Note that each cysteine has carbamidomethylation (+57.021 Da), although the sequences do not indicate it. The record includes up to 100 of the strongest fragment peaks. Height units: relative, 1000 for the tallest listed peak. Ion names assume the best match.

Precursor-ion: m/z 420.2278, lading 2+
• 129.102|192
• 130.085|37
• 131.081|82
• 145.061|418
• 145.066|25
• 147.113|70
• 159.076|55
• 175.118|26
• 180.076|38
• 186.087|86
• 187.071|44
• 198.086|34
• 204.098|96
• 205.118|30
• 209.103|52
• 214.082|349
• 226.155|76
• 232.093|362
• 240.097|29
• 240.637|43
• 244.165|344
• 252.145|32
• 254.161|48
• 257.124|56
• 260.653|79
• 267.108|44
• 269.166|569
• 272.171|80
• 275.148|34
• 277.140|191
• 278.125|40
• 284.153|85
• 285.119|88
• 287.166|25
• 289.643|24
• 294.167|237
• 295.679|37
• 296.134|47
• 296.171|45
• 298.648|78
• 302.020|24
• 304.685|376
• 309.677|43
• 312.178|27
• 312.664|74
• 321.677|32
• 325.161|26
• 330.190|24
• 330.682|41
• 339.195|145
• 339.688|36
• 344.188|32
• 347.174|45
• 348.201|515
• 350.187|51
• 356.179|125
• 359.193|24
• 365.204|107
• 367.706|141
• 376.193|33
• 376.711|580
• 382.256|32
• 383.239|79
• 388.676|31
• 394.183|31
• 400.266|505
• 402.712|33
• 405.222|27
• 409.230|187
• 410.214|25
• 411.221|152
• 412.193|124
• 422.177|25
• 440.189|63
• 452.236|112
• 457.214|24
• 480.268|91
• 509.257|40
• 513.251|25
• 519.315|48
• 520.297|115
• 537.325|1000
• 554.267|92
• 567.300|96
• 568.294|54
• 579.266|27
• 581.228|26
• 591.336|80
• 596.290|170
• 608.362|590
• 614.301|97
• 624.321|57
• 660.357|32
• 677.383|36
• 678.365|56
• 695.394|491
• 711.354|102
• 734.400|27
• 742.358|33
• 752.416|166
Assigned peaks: 129.102 (y1-H2O), 130.085 (y1-NH3), 131.081 (internal-SA-CO), 145.061 (b2), 147.113 (y1), 159.076 (internal-SA), 204.098 (a3), 209.103 (internal-AH), 214.082 (b3-H2O), 226.155 (y2-H2O), 232.093 (b3), 244.165 (y2), 254.161 (internal-RP), 260.653 (y4-NH3++), 269.166 (y4++), 278.125 (internal-SAH-H2O), 285.119 (b4-H2O), 289.643 (b6-H2O++), 294.167 (internal-HR), 296.134 (internal-SAH), 296.171 (y5-NH3++), 298.648 (b6++), 304.685 (y5++), 339.195 (y6-H2O++), 339.688 (y6-NH3++), 347.174 (b7++), 348.201 (y6++), 365.204 (internal-AHR), 367.706 (y7-H2O++), 376.711 (y7++), 382.256 (y3-H2O), 383.239 (y3-NH3), 400.266 (y3), 411.221 (parent-H2O++), 412.193 (a5), 422.177 (b5-H2O), 440.189 (b5), 452.236 (internal-SAHR), 519.315 (y4-H2O), 520.297 (y4-NH3), 537.325 (y4), 568.294 (a6), 579.266 (b6-NH3), 591.336 (y5-NH3), 596.290 (b6), 608.362 (y5), 677.383 (y6-H2O), 678.365 (y6-NH3), 695.394 (y6), 734.400 (y7-H2O), 752.416 (y7)
Putative peptide: SGSAHRPK
Reliability: confident
Close rivals: -
Monoisotopic mass: 838.4409 Da; Error: +0.1 ppm; Share of listed intensity explained: 79%; Cleavages seen: 7 of 7; From protein: Solute carrier family 2, facilitated glucose transporter member 2 (SLC2A2, P11168); Location: 503-510; Measured neutral mass: 838.441 Da; Residues the ladder does not order: none

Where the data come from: Sample from Homo sapiens. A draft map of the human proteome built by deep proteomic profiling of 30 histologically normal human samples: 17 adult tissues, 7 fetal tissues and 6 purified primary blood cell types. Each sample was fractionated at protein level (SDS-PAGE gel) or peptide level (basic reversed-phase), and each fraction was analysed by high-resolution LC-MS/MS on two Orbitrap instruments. Recorded for this sample: clinical group: histologically normal; time: fetal; material: liver; extract: basic reversed-phase peptide fractionation; method: basic reversed-phase fractionation, LTQ Orbitrap Elite; fraction: 22. Protein cleavage by trypsin. Method used for fragmentation: HCD.